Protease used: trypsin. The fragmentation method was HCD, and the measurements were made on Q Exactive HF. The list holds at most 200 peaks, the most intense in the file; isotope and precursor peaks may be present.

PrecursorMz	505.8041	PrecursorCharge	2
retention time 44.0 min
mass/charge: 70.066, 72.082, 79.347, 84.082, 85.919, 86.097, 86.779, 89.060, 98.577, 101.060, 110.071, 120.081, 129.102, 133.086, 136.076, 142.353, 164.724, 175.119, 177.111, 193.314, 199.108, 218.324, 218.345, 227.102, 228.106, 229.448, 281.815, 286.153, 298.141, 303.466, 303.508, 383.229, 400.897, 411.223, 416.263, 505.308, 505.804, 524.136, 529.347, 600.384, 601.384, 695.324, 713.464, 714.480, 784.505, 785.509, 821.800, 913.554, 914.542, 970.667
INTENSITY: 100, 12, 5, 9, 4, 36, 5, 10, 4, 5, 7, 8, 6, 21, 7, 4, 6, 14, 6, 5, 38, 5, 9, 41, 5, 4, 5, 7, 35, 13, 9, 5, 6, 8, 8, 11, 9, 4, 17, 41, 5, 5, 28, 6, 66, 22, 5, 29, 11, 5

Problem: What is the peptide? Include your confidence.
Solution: PEALALIQR - secure

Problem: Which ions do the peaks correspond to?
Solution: [(70.066, "imm P"), (86.097, "imm L/I"), (175.119, "y1"), (199.108, "a2"), (227.102, "b2"), (228.106, "b2 M+1"), (286.153, "y2-NH3"), (298.141, "b3"), (383.229, "a4"), (411.223, "b4"), (416.263, "y3"), (505.804, "precursor++"), (529.347, "y4"), (600.384, "y5"), (601.384, "y5 M+1"), (713.464, "y6"), (784.505, "y7"), (785.509, "y7 M+1"), (913.554, "y8")]